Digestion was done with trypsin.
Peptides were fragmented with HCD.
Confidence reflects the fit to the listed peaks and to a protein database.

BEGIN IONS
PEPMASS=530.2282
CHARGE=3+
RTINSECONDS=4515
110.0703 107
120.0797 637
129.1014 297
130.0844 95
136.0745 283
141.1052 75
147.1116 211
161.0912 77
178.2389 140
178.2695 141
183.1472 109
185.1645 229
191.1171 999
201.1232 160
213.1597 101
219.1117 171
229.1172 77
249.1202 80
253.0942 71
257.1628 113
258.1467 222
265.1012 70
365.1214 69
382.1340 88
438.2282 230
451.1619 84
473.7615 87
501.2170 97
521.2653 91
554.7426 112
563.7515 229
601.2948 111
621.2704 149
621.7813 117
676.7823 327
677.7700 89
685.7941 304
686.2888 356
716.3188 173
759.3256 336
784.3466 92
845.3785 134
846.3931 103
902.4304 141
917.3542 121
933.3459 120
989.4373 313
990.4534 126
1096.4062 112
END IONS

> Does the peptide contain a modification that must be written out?
Nope.

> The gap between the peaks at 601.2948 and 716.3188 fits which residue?
Measured gap 115.0240 versus residue mass 115.0269: a match to aspartate (D).

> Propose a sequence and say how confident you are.
AFEDHSWDYYQK - 0.99

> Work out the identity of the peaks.
H immonium: 110.0703
F immonium: 120.0797
y1-H2O: 129.1014
y1-NH3: 130.0844
Y immonium: 136.0745
y1: 147.1116
a2: 191.1171
b2: 219.1117
internal DH: 253.0942
y2-NH3: 258.1467
internal EDH: 382.1340
y3: 438.2282
y8-H2O++: 554.7426
y8++: 563.7515
y4: 601.2948
y9++: 621.2704
y10-H2O++: 676.7823
y10++: 685.7941
y5: 716.3188
y11++: 759.3256
y7: 989.4373

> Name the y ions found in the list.
y1, y3, y4, y5, y7, y8, y9, y10 and y11.

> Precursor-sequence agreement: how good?
Theoretical m/z = 530.2283, thus error = -0.2 ppm.

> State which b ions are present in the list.
b2.